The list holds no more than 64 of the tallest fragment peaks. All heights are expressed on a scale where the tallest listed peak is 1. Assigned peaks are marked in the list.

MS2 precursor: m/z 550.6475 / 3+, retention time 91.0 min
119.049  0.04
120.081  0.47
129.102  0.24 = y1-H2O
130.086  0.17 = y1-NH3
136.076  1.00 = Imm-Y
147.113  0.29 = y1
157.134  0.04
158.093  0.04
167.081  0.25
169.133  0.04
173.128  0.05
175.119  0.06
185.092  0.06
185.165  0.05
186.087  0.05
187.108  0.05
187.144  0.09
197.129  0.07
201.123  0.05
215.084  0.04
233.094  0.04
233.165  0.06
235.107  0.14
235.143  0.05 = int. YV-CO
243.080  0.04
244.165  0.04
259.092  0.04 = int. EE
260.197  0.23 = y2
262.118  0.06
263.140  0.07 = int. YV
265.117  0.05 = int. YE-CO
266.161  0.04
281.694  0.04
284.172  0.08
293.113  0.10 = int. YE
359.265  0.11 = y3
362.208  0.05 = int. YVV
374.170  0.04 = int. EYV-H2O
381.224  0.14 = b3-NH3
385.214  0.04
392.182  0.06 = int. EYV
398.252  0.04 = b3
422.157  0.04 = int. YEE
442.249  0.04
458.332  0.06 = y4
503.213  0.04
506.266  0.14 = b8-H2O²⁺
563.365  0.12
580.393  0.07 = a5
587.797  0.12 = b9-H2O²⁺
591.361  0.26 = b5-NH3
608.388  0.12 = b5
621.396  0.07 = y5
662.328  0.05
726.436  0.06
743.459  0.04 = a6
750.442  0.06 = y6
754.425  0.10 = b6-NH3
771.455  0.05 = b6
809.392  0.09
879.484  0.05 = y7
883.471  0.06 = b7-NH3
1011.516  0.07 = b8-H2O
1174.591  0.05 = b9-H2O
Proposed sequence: QLRPLYEEYVVLK [0.99]
PTMs: none; Elemental formula: C78H124N18O21; Error: +1.1 ppm; Explained intensity: 63%; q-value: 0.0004; Observed mass: 1648.921 Da; Stretches of unproven order: Q1-R3, P4-L5

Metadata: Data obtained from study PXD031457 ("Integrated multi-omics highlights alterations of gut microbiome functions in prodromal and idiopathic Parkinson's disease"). Fecal proteins reduced (DTT), alkylated (iodoacetamide), SP3 bead clean-up, trypsin digestion, two peptide elution fractions; nanoLC on Acclaim PepMap C18 coupled via TriVersa NanoMate to Q Exactive HF, full MS 350-1550 m/z at 120,000 resolution, label-free. Conditions of this sample: organism: human gut metagenome; material: feces. Enzyme used for proteolysis: trypsin. The mass spectrometer was Q Exactive HF.